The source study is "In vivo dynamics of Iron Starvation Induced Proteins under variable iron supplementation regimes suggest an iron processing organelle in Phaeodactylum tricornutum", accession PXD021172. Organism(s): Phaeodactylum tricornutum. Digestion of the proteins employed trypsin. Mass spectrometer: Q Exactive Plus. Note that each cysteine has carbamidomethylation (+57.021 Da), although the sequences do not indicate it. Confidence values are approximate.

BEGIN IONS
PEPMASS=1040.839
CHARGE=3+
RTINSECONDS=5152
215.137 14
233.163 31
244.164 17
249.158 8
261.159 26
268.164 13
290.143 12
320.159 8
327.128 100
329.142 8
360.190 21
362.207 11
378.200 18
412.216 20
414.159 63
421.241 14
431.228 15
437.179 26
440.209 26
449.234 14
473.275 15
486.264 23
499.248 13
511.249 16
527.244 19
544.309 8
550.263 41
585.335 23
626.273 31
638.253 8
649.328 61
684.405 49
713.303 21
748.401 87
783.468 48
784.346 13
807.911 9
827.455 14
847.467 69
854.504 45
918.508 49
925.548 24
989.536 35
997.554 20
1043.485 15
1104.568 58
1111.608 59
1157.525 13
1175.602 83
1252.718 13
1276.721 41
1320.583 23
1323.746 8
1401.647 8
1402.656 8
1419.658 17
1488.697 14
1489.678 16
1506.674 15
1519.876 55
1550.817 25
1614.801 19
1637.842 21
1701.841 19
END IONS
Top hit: FITASYGM[Oxidation]GVNYVSPNDIADAAVVVLM[Oxidation]DR
ID confidence: 0.98
Chemical formula: C137H214N34O45S2
Intensity explained: 77%
Backbone bonds with an ion: 17 of 28
Source protein: NAD(P)-binding domain-containing protein (PTTT1_LOCUS31397, A0A8J9SAC1)
Location: 207-235
Species: Phaeodactylum tricornutum
Residues the ladder does not order: F1-I2, A4-V10, P15-I18, D28-R29
Peak annotations: internal-IT at 215.14 | a2+ at 233.16 | b2+ at 261.16 | y2+ at 290.14 | internal-PND at 327.13 | internal-ADAA at 329.14 | b3+ at 362.21 | internal-SPND at 414.16 | y3+ at 437.18 | internal-PNDI at 440.21 | y9-H2O++ at 486.26 | internal-PNDIA at 511.25 | y4+ at 550.26 | y5-CH4SO+ at 585.34 | internal-PNDIAD at 626.27 | y5+ at 649.33 | y6-CH4SO+ at 684.41 | y6+ at 748.40 | y7-CH4SO+ at 783.47 | y15++ at 807.91 | y7+ at 847.47 | y8-CH4SO+ at 854.50 | y8+ at 918.51 | y9-CH4SO+ at 925.55 | y9+ at 989.54 | b10+ at 1043.49 | y10+ at 1104.57 | y11-CH4SO+ at 1111.61 | b11+ at 1157.53 | y11+ at 1175.60 | b12+ at 1320.58 | b13-H2O+ at 1401.65 | b13-H2O+ M+1 at 1402.66 | b13+ at 1419.66 | b14-H2O+ at 1488.70 | b14-NH3+ at 1489.68 | b14+ at 1506.67 | y15-CH4SO+ at 1550.82 | y15+ at 1614.80 | y16-CH4SO+ at 1637.84 | y16+ at 1701.84
Probably co-isolated: YITLAPVAGVVGLGLNLADPK (2+), giving y2+ at 244.16 | b3+ at 378.20 | y8+ at 827.46 | y13+ at 1252.72 | y16+ at 1519.88